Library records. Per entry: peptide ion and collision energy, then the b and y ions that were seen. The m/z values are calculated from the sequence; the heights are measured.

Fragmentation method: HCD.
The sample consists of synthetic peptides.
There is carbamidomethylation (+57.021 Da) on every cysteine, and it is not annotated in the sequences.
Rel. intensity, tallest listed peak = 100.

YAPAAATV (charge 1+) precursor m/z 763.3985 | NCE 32
219.134 38 y2
235.108 94 b2
290.171 28 y3
332.160 44 b3
361.208 8 y4
403.198 43 b4
474.235 77 b5
529.298 100 y6
545.272 44 b6
646.320 14 b7

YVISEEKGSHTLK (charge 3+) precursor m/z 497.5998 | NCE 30
147.113 11 y1
260.197 4 y2
263.139 20 b2
361.245 2 y3
450.251 2 y8^2+
514.772 6 y9^2+
558.288 40 y10^2+
614.830 100 y11^2+
642.357 14 y6
664.364 21 y12^2+
770.452 7 y7
899.495 5 y8
1028.537 5 y9
1115.569 7 y10

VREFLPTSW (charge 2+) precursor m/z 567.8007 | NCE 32
205.097 51 y1
256.177 3 b2
292.129 50 y2
323.190 1 b5^2+
371.716 2 b6^2+
385.219 4 b3
393.177 2 y3
490.230 20 y4
532.288 19 b4
603.314 2 y5
645.372 100 b5
742.425 2 b6
843.472 28 b7
930.504 29 b8

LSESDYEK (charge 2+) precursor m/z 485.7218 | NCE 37
147.113 100 y1
201.123 32 b2
276.155 19 y2
439.219 14 y3
554.246 8 y4
641.278 21 y5
770.320 25 y6
857.352 38 y7

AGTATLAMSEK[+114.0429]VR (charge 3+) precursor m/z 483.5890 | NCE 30
129.066 11 b2
175.119 18 y1
230.114 8 b3
274.187 16 y2
301.151 1 b4
366.704 13 y5^2+
402.198 2 b5
432.224 16 y6^2+
467.742 5 y7^2+
515.282 5 b6
516.325 33 y3
524.284 7 y8^2+
574.808 6 y9^2+
586.320 4 b7
610.327 5 y10^2+
645.368 34 y4
689.361 9 y12^2+
732.400 100 y5
863.440 47 y6
934.477 45 y7
1047.562 6 y8
1148.609 2 y9

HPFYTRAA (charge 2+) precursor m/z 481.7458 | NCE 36
161.092 3 y2
235.119 39 b2
317.193 4 y3
401.703 5 b6^2+
413.216 5 y7^2+
418.241 11 y4
437.222 20 b7^2+
581.304 55 y5
728.373 69 y6
825.425 100 y7

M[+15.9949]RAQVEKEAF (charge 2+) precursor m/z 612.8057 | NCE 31
166.086 20 y1
237.123 14 y2
366.166 7 y3
494.261 15 y4
494.748 83 b8^2+
503.239 13 b4
530.266 100 b9^2+
602.308 29 b5
623.304 6 y5
731.350 60 b6
859.445 23 b7
988.488 6 b8

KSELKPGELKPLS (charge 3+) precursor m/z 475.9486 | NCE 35
106.050 45 y1
216.134 10 b2
219.134 10 y2
316.187 100 y3
345.177 10 b3
420.745 80 y8^2+
444.282 25 y4
458.261 30 b4
484.792 25 y9^2+
491.782 10 b9^2+
541.334 10 y10^2+
555.830 30 b10^2+
557.366 10 y5
586.356 30 b5
604.356 15 b11^2+
605.856 15 y11^2+
649.372 75 y12^2+
743.430 25 y7
840.483 100 y8
968.578 10 y9
982.557 45 b9

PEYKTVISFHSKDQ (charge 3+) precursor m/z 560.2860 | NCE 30
147.076 100 y1
227.103 67 b2
262.103 19 y2
307.648 35 y5^2+
359.692 6 b6^2+
381.182 16 y6^2+
390.166 10 b3
424.698 16 y7^2+
459.750 7 b8^2+
477.230 35 y4
481.241 14 y8^2+
518.261 10 b4
533.284 8 b9^2+
581.299 20 y10^2+
614.289 37 y5
619.309 9 b5
645.346 27 y11^2+
709.377 12 b12^2+
718.377 26 b6
726.878 48 y12^2+
761.358 13 y6
766.891 19 b13^2+
791.399 16 y13^2+
848.390 42 y7
961.474 15 y8
1060.542 7 y9
1161.590 13 y10

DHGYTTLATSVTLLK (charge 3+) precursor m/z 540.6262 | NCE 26
147.113 20 y1
187.144 6 y3^2+
253.093 12 b2
260.197 10 y2
338.140 2 b6^2+
373.281 3 y3
381.242 17 y7^2+
394.682 12 b7^2+
416.761 3 y8^2+
430.201 13 b8^2+
473.178 8 b4
473.303 2 y9^2+
474.329 25 y4
480.725 10 b9^2+
573.397 33 y5
574.226 9 b5
660.429 69 y6
675.273 70 b6
737.383 6 b14^2+
761.477 100 y7
788.357 52 b7
832.514 66 y8
859.394 34 b8
945.598 5 y9

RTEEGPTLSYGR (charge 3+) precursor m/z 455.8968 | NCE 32
175.119 9 y1
232.140 12 y2
258.156 3 b2
258.624 1 b4^2+
287.135 2 b5^2+
386.185 4 b7^2+
387.199 14 b3
395.204 27 y3
397.214 3 y7^2+
482.236 100 y4
516.241 22 b4
573.263 79 b5
595.320 33 y5
670.315 1 b6
696.367 19 y6
771.363 19 b7
793.420 1 y7
884.447 2 b8

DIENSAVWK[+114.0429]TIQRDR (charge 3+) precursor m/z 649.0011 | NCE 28
175.119 3 y1
229.118 12 b2
358.161 2 b3
515.791 2 y7^2+
608.831 7 y8^2+
658.365 8 y9^2+
693.884 12 y10^2+
737.400 18 y11^2+
794.421 44 y12^2+
858.942 100 y13^2+

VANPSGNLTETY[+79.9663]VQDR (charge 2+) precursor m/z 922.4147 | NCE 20
175.119 1 y1
285.156 5 b3
290.146 2 y2
418.204 3 y3
469.241 2 b5
517.273 5 y4
640.305 3 b7
753.389 7 b8
760.303 3 y5
780.341 100 y13^2+
837.362 45 y14^2+
854.437 2 b9
861.350 6 y6
872.881 2 y15^2+
983.479 3 b10
990.393 5 y7
1091.441 16 y8
1204.525 7 y9
1318.568 2 y10
1375.589 5 y11
1426.625 2 b13
1559.674 4 y13